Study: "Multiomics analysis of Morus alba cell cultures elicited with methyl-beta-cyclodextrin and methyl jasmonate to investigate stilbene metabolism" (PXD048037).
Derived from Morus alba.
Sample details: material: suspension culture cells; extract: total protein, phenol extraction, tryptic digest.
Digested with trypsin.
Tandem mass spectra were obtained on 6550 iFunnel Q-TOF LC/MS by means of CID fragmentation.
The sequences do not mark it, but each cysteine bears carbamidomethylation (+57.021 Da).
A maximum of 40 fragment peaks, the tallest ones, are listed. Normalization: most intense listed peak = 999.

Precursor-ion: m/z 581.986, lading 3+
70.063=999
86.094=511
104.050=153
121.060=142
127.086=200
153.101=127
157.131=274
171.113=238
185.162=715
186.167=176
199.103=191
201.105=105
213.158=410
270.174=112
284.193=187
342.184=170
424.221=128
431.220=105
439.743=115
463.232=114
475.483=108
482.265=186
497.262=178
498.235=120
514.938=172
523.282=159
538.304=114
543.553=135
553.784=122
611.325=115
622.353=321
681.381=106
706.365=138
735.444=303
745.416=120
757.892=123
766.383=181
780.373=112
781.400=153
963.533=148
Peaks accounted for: 70.063 Imm-P | 86.094 Imm-L/I | 104.050 Imm-M | 185.162 a2 | 186.167 a2 isotope | 213.158 b2 | 284.193 b3 | 342.184 internal PMI | 424.221 y3 | 431.220 b9-NH3(2+) | 439.743 b9(2+) | 482.265 y8(2+) | 523.282 y4 | 611.325 b12(2+) | 622.353 y5 | 735.444 y6 | 757.892 y14-NH3(2+) | 766.383 y14(2+) | 963.533 y8
Putative peptide: VIAGPGDK[Carbamyl]PMIVVNYK, 85%
Modifications: carbamylation on K8
Chemical formula: C79H130N20O22S
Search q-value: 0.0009
Protein match: Heat shock 70 kDa protein 4 (L484_026327, W9R5Z5)
Protein positions: 97-112
Observed mass: 1742.936 Da
Residues the ladder does not order: V1-I2, G4-K8, N14-K16